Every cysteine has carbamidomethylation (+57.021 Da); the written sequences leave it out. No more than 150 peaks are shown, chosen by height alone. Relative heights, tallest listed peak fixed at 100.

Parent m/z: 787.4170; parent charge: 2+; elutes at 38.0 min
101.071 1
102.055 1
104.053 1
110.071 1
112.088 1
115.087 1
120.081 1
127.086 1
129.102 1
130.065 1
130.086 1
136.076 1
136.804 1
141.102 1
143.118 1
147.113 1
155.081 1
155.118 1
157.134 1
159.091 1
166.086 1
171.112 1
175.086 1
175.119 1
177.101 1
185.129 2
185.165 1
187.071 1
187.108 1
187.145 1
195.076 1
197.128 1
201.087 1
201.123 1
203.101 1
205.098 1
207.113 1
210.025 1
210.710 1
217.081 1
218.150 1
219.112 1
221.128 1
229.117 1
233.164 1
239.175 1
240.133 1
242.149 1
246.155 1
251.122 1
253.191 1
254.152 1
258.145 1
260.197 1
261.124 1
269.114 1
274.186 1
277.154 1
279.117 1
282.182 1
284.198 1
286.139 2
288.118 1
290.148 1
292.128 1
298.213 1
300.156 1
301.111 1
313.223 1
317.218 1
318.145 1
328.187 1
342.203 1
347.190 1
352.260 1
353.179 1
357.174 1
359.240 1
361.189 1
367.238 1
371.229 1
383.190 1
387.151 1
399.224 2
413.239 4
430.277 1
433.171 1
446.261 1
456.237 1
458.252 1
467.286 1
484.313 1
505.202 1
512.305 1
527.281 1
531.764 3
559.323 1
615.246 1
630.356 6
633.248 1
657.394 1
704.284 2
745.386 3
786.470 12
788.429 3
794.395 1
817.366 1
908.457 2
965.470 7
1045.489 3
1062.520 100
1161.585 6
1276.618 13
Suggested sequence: ALIDVPGYDAEAIAR, 99%
Mods: none; Chemical formula: C70H112N18O23; Explained intensity: 82%; Backbone bonds with an ion: 13 of 14; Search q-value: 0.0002; From protein: Uncharacterized protein (PPAR00522_LOCUS14035, A0A7S0V3D0); Neutral mass: 1572.819 Da; Order taken from the database: A1-L2
Matched peaks:
102.055: imm E
112.088: imm R-17
127.086: int. PG-28
136.076: imm Y
155.081: int. PG
157.134: a(2)
175.119: y(1)
185.129: b(2)
187.071: int. DA
197.128: int. VP
201.087: int. AE
201.123: int. ID-28
229.117: int. ID
246.155: y(2)
254.152: int. VPG
298.213: b(3)
318.145: int. PGY
328.187: int. IDV
342.203: int. LID
359.240: y(3)
387.151: int. DAEA
413.239: b(4)
430.277: y(4)
433.171: int. PGYD
484.313: a(5)
512.305: b(5)
531.764: y(10)^2+
559.323: y(5)
630.356: y(6)
633.248: int. PGYDAE
745.386: y(7)
908.457: y(8)
965.470: y(9)
1045.489: y(10)-17
1062.520: y(10)
1161.585: y(11)
1276.618: y(12)

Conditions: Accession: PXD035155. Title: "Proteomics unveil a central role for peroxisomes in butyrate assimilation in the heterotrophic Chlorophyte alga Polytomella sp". Organism: Polytomella sp. SAG 198.80. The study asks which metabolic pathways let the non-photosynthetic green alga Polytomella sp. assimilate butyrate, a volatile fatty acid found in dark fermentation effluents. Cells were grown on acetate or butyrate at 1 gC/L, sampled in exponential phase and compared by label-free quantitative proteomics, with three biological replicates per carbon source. Recorded for this sample: strain: SAG 198.80; material: cells; medium: HBP medium with butyrate (1 gC/L); time: exponential growth phase. Proteins were cut into peptides with trypsin. Acquisition instrument: Q Exactive HF.